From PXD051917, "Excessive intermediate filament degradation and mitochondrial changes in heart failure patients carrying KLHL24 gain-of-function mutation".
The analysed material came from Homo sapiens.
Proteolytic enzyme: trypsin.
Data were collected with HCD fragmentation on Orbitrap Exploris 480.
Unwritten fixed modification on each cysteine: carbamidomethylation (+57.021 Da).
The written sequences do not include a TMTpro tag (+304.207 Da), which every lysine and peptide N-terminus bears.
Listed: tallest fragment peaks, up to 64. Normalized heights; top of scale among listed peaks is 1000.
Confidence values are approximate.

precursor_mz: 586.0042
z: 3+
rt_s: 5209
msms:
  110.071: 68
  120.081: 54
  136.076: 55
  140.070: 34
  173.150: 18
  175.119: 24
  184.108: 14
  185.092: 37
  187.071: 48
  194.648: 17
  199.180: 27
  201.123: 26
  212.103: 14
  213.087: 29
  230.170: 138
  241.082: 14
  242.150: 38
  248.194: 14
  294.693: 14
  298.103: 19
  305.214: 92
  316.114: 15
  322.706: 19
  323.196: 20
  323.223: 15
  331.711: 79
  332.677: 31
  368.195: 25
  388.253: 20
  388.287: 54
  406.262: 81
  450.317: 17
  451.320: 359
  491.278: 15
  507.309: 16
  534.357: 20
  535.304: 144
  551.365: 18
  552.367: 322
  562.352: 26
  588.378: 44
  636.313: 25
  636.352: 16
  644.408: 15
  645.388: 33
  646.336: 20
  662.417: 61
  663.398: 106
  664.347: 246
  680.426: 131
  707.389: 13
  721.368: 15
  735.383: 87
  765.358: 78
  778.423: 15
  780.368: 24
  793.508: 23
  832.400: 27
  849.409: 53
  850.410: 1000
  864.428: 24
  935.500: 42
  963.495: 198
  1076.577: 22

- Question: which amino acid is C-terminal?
  Lysine [K].

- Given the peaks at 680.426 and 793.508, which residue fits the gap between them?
  The two peaks differ by 113.082; this matches leucine or isoleucine (L/I), residue mass 113.084.

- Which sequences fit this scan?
  TEEADLLQTK
Estimated probability: 99%
Lower-ranked matches: none

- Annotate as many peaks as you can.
  451.32 is y_1, 552.37 is y_2, 680.43 is y_3, 793.51 is y_4, 406.26 is b_1, 535.30 is b_2, 664.35 is b_3, 735.38 is b_4, 850.41 is b_5, 963.50 is b_6, 1076.58 is b_7, 534.36 is y_2-H2O, 662.42 is y_3-H2O, 663.40 is y_3-NH3, 331.71 is y_3-H2O++, 388.25 is y_4-H2O++, 646.34 is b_3-H2O, 832.40 is b_5-H2O, 507.31 is a_2, 636.35 is a_3, 707.39 is a_4, 935.50 is a_6, 187.07 is internal AD, 242.15 is internal LQ, 298.10 is internal EAD-H2O, 316.11 is internal EAD, 305.21 is tag ion